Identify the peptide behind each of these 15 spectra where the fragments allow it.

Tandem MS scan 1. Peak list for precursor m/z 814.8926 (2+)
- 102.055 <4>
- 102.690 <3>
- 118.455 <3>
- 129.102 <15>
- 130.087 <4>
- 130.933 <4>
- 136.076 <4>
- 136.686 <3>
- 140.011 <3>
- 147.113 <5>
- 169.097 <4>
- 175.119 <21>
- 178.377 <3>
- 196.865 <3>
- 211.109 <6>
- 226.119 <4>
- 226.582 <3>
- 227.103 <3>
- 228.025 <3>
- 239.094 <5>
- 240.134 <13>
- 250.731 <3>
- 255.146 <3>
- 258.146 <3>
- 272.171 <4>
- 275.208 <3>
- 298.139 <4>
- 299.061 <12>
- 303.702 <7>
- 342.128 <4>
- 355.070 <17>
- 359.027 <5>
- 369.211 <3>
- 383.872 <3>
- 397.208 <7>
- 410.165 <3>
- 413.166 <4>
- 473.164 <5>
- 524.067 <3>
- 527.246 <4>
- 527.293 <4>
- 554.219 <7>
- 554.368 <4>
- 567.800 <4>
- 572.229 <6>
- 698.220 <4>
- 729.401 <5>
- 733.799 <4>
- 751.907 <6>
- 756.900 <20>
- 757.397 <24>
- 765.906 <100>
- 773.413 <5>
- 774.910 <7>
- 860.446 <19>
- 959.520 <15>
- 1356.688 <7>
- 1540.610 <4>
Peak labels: -
Peptide call: no confident match

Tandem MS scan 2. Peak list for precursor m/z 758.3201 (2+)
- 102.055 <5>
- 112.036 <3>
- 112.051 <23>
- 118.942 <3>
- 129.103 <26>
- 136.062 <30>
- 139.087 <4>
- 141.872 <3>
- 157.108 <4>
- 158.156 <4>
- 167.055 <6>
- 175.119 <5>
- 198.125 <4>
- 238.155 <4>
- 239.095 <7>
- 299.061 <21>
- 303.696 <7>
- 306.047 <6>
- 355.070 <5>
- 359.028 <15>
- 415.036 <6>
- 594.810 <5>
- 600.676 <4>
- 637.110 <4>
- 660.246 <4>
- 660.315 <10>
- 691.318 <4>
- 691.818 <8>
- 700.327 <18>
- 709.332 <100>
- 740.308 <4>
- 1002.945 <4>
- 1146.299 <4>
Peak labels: -
Peptide call: unknown

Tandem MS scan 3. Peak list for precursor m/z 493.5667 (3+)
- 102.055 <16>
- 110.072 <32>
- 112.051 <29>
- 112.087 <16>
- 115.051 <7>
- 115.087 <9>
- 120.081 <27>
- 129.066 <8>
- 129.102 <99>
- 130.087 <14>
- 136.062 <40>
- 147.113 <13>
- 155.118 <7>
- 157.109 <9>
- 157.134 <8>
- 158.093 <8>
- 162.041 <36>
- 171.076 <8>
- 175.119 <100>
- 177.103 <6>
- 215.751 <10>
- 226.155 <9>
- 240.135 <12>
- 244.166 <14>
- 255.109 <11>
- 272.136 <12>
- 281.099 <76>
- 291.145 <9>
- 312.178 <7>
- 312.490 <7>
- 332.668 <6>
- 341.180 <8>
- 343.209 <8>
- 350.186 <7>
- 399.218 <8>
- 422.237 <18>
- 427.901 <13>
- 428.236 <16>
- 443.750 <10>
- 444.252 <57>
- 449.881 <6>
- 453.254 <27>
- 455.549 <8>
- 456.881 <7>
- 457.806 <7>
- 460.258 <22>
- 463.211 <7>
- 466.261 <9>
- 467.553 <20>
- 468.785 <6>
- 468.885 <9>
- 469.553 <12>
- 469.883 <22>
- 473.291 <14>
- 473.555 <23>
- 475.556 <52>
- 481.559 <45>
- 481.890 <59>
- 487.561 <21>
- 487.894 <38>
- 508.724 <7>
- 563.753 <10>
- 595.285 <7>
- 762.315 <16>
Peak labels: -
Peptide call: not identified

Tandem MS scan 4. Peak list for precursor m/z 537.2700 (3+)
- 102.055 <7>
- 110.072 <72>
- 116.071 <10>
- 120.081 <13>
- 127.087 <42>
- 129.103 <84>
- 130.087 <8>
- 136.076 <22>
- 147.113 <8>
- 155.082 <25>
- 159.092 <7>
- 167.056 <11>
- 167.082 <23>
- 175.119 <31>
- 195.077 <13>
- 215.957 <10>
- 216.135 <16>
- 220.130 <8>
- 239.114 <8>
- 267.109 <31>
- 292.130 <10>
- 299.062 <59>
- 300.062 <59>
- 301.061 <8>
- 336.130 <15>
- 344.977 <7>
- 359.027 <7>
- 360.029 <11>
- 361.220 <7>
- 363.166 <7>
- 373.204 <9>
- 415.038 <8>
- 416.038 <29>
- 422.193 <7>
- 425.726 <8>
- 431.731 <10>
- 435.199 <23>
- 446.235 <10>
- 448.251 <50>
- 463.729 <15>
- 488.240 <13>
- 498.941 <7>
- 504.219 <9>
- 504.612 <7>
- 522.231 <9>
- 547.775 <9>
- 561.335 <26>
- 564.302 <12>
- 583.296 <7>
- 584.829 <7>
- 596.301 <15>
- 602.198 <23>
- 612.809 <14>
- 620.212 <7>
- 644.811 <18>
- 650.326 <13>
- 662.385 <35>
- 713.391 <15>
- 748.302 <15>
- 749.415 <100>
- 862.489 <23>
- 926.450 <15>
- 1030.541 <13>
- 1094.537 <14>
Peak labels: 175.119 -> y1 +R, 361.220 -> y3 +SV, 448.251 -> y4 +S, 561.335 -> y5 +I, 662.385 -> y6 +T, 749.415 -> y7 +S, 267.109 -> b2 +HE, 620.212 -> b5 +S[Phospho]VS, 748.302 -> b6 +K, 336.130 -> b3-98, 435.199 -> b4-98, 522.231 -> b5-98, 602.198 -> b5-18, 650.326 -> b6-98, 422.193 -> b7-18^2+, 425.726 -> b8-98^2+, 239.114 -> a2, 504.612 -> prec-98^3+, 216.135 -> internal SK, 102.055 -> imm(E), 110.072 -> imm(H)
Peptide call: HES[Phospho]VSKISTISSVR [90%] or HESVS[Phospho]KISTISSVR [5%]
Mods: phosphorylation on S3

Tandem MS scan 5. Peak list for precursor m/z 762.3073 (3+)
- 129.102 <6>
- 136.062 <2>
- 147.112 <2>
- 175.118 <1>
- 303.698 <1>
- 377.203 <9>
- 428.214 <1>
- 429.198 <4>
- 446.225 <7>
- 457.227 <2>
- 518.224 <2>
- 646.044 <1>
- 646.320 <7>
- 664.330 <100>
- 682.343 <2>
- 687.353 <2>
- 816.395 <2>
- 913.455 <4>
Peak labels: -
Peptide call: unknown

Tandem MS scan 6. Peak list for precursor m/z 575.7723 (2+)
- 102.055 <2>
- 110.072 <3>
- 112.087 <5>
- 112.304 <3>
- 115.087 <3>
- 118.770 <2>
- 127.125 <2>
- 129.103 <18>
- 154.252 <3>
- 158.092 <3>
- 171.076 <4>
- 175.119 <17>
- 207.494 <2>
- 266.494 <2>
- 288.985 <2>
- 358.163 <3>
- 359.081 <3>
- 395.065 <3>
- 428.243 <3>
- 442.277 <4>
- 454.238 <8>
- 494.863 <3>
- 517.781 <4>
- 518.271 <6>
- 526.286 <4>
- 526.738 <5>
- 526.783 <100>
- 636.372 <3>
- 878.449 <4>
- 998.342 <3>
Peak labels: -
Peptide call: not identified

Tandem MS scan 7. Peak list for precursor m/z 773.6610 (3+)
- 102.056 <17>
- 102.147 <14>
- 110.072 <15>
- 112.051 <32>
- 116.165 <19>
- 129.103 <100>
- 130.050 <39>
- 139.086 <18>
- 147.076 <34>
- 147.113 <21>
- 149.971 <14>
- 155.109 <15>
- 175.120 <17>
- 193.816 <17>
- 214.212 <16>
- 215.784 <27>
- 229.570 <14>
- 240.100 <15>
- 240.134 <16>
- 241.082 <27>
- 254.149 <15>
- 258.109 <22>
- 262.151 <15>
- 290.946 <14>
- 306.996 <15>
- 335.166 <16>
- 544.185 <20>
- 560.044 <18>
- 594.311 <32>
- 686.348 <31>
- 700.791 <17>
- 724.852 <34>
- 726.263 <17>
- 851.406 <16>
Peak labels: -
Peptide call: unknown

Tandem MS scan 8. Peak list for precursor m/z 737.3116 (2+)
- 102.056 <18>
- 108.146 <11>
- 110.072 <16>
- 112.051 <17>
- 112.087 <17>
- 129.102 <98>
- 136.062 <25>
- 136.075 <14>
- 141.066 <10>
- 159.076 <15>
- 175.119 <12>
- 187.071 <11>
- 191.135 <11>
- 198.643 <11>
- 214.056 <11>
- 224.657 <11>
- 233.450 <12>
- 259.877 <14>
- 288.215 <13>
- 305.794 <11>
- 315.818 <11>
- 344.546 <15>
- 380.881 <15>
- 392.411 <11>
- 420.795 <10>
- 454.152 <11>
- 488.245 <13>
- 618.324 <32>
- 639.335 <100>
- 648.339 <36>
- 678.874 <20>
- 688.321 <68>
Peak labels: -
Peptide call: unknown

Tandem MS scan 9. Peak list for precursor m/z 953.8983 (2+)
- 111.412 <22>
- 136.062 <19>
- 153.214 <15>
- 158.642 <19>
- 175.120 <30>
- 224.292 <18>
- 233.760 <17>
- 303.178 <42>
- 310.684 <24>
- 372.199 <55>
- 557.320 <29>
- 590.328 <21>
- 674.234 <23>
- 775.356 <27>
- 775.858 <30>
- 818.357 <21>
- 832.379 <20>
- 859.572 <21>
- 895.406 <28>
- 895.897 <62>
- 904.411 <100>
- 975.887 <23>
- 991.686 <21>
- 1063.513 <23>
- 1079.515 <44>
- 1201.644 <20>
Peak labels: -
Peptide call: not identified

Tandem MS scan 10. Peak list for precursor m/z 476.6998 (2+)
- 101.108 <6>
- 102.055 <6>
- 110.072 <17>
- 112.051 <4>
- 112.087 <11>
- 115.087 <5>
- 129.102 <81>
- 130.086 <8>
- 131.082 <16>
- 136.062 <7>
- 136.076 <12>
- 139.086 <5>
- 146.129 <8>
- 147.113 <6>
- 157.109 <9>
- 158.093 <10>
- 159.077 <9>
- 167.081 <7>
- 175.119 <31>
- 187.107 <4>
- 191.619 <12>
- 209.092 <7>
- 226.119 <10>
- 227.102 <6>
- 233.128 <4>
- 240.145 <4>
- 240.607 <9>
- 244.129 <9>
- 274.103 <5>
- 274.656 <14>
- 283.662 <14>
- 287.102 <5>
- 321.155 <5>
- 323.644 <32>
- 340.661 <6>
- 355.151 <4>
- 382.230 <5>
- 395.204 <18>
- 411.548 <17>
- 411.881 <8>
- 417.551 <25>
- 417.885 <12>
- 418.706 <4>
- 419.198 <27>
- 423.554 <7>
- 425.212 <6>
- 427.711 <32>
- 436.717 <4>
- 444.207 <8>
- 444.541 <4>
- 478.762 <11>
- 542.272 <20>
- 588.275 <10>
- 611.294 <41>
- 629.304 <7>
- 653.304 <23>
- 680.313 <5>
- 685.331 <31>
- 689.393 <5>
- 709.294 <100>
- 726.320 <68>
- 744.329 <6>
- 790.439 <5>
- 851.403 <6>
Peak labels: 175.119 -> y1 +R, 395.204 -> y3 +YG, 244.129 -> b2 +KD, 157.109 -> y1-18, 158.093 -> y1-17, 611.294 -> y5-98, 726.320 -> y6-98, 226.119 -> b2-18, 227.102 -> b2-17, 680.313 -> b6-98, 340.661 -> b6-98^2+, 101.108 -> a1, 427.711 -> prec-98^2+, 112.087 -> imm(R-17), 136.076 -> imm(Y)
Peptide call: KDFS[Phospho]YGR [99%]
Mods: phosphorylation on S4

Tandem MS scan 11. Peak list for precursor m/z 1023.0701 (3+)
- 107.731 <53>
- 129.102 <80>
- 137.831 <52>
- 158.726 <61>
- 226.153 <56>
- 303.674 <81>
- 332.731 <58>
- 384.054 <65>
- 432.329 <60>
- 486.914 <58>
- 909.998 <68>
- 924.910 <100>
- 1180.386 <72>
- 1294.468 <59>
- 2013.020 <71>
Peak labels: -
Peptide call: no peptide assigned

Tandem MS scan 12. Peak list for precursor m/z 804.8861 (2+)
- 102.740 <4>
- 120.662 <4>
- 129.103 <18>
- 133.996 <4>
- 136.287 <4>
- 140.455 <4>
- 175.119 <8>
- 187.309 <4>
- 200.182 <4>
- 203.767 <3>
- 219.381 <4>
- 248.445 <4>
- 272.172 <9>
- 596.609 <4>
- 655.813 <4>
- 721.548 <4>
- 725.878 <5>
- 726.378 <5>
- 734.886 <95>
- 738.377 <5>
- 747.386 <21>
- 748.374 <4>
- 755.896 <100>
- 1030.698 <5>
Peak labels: -
Peptide call: none found

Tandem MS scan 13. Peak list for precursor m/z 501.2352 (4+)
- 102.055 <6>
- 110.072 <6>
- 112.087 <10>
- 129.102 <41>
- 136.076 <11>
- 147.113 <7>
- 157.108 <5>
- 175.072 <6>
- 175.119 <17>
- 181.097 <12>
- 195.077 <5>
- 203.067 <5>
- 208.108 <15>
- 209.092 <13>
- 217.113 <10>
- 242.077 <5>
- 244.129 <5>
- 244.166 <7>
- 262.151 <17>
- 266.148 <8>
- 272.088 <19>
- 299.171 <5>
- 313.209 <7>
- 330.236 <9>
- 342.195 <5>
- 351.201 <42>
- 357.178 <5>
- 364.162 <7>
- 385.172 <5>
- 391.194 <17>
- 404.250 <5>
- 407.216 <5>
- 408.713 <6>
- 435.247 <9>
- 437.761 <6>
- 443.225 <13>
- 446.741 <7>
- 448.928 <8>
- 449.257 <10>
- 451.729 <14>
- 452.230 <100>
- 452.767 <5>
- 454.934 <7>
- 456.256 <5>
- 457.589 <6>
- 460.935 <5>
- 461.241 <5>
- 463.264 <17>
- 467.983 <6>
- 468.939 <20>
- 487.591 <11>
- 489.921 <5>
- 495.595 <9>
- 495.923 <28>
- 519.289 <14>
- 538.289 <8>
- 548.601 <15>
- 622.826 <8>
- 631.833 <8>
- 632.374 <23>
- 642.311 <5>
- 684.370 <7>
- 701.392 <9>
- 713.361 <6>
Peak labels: -
Peptide call: unknown

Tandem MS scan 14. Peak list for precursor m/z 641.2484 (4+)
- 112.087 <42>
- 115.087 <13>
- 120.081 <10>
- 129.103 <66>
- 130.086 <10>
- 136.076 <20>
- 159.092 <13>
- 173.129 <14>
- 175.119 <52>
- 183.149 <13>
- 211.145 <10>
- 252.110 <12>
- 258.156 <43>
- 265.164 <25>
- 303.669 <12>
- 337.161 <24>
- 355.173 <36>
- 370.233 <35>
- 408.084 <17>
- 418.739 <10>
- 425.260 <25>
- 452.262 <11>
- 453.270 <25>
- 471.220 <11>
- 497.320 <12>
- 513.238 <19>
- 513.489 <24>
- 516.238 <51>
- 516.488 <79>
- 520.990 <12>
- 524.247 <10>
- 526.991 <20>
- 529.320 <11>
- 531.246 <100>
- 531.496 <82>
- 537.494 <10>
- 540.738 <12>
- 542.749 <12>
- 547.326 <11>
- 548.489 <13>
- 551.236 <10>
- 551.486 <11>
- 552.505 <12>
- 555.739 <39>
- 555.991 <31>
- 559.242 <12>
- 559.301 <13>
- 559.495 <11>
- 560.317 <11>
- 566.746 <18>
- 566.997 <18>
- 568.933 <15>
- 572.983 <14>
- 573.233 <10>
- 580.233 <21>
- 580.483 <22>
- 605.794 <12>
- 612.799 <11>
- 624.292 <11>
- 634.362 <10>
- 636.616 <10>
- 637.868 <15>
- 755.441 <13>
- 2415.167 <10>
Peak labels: -
Peptide call: none found

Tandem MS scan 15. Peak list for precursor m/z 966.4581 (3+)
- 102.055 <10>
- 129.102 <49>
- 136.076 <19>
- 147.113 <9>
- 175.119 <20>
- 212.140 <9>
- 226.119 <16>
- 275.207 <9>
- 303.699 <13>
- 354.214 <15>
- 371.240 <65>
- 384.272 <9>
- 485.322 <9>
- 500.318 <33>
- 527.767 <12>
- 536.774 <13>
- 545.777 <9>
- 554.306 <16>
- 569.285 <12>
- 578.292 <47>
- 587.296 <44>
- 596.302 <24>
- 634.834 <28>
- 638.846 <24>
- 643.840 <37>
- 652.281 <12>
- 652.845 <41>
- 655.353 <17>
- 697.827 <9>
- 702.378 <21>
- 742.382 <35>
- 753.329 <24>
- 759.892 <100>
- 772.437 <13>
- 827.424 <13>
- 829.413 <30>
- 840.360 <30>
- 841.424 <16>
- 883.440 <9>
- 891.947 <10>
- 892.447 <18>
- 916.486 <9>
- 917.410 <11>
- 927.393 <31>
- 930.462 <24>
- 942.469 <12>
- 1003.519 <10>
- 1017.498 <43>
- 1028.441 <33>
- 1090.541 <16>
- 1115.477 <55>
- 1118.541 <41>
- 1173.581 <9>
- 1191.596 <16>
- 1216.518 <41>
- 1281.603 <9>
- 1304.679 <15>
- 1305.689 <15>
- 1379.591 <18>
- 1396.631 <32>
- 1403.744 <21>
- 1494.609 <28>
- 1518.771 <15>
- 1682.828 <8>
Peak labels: 175.119 -> y1 +R, 371.240 -> y3 +PV, 652.281 -> y6 +GGS[Phospho], 753.329 -> y7 +T, 840.360 -> y8 +S, 927.393 -> y9 +S, 1028.441 -> y10 +T, 1115.477 -> y11 +S, 1216.518 -> y12 +T, 1379.591 -> y13 +Y, 1494.609 -> y14 +D, 384.272 -> b3 +RKV, 485.322 -> b4 +T, 772.437 -> b7 +GTE, 916.486 -> b9 +GS, 1003.519 -> b10 +S, 1090.541 -> b11 +S, 545.777 -> b11^2+, 1191.596 -> b12 +T, 596.302 -> b12^2+, 1304.679 -> b13 +L, 652.845 -> b13^2+, 1403.744 -> b14 +V, 702.378 -> b14^2+, 1518.771 -> b15 +D, 759.892 -> b15^2+, 841.424 -> b16^2+ +Y, 891.947 -> b17^2+ +T, 354.214 -> y3-17, 554.306 -> y6-98, 655.353 -> y7-98, 742.382 -> y8-98, 829.413 -> y9-98, 930.462 -> y10-98, 1017.498 -> y11-98, 1118.541 -> y12-98, 1281.603 -> y13-98, 1396.631 -> y14-98, 536.774 -> b11-18^2+, 1173.581 -> b12-18, 587.296 -> b12-18^2+, 643.840 -> b13-18^2+, 883.440 -> b17-17^2+, 102.055 -> imm(E), 136.076 -> imm(Y), 892.447 -> b17^2+ isotope, 1305.689 -> b13 isotope
Peptide call: RKVTGTEGSSSTLVDYTSTSSTGGS[Phospho]PVR [99%]
Mods: phosphorylation on S25

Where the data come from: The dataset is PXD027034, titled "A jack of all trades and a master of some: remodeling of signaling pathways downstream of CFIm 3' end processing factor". The sample was obtained from Homo sapiens. The data come from Q Exactive HF.